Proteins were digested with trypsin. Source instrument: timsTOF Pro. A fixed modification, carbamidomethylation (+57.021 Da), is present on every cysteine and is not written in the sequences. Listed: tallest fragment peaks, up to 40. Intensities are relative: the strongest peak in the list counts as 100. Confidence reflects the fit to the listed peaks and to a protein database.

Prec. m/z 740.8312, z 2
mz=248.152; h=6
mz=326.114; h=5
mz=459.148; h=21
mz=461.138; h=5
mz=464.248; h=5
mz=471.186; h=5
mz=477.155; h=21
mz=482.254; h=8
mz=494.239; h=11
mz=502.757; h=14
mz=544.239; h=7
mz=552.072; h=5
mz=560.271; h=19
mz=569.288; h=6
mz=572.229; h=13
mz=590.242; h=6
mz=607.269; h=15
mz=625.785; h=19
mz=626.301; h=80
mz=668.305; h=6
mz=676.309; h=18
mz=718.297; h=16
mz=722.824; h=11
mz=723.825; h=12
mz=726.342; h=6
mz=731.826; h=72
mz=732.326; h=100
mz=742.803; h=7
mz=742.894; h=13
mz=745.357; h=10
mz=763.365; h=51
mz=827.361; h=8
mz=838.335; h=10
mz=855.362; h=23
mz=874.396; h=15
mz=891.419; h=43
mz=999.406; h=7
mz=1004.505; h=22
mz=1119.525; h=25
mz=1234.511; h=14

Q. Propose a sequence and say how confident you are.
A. ETMDLQHGSSFTK, 0.99

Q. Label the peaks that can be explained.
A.
| m/z | ion |
|---|---|
| 732.326 | precursor-NH3++ |
| 626.301 | y6 |
| 731.826 | precursor-H2O++ |
| 763.365 | y7 |
| 891.419 | y8 |
| 1119.525 | y10 |
| 855.362 | b7 |
| 1004.505 | y9 |
| 477.155 | b4 |
| 459.148 | b4-H2O |
| 560.271 | y10++ |
| 625.785 | y11++ |
| 676.309 | y12++ |
| 718.297 | b6 |
| 874.396 | y8-NH3 |
| 502.757 | y9++ |
| 572.229 | b5-H2O |
| 494.239 | y9-NH3++ |
| 745.357 | y7-H2O |
| 838.335 | b7-NH3 |
| 482.254 | y4 |
| 827.361 | a7 |
| 999.406 | b9 |
| 590.242 | b5 |
| 569.288 | y5 |
| 464.248 | y4-H2O |

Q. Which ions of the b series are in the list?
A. b4, b5, b6, b7 and b9.

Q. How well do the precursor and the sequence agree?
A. The computed m/z is 740.8405; the error is therefore -12.5 ppm.

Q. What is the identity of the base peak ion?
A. At m/z 732.326 the ion is precursor-NH3++, which denotes the whole peptide after loss of ammonia.